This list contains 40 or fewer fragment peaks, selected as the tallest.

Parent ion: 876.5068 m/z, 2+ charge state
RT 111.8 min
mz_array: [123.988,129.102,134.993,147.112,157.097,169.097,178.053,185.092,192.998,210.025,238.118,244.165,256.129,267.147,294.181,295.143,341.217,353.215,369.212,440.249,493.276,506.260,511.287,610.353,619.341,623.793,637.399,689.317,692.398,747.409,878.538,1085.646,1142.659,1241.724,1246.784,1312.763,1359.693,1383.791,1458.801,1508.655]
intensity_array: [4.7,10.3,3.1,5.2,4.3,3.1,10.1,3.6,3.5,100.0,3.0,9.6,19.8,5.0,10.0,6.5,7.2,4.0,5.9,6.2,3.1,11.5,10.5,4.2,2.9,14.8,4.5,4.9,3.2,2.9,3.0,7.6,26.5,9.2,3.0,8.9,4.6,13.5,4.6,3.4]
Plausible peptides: {"SPAIAAVGPIKQLPDFK": "99%"}
Modified residues: none
Elemental formula: C82H134N20O22
Monoisotopic mass: 1750.9982 Da
Mass error: +0.5 ppm
Bonds covered: 12 of 16
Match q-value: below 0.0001
Precursor neutral mass: 1750.999 Da
Explained peaks: 129.10 (y1-H2O); 147.11 (y1); 157.10 (a2); 169.10 (internal PA); 185.09 (b2); 238.12 (b3-H2O); 256.13 (b3); 294.18 (y2); 341.22 (a4); 353.22 (internal PAIA); 369.21 (b4); 440.25 (b5); 493.28 (b6-H2O); 506.26 (y4); 511.29 (b6); 610.35 (b7); 619.34 (y5); 692.40 (y13(2+)); 747.41 (y6); 1085.65 (y9); 1142.66 (y10); 1241.72 (y11); 1312.76 (y12); 1383.79 (y13)

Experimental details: The study's record names Homo sapiens and Mus musculus. The protease here was trypsin. Measurements were performed with Q Exactive as the instrument.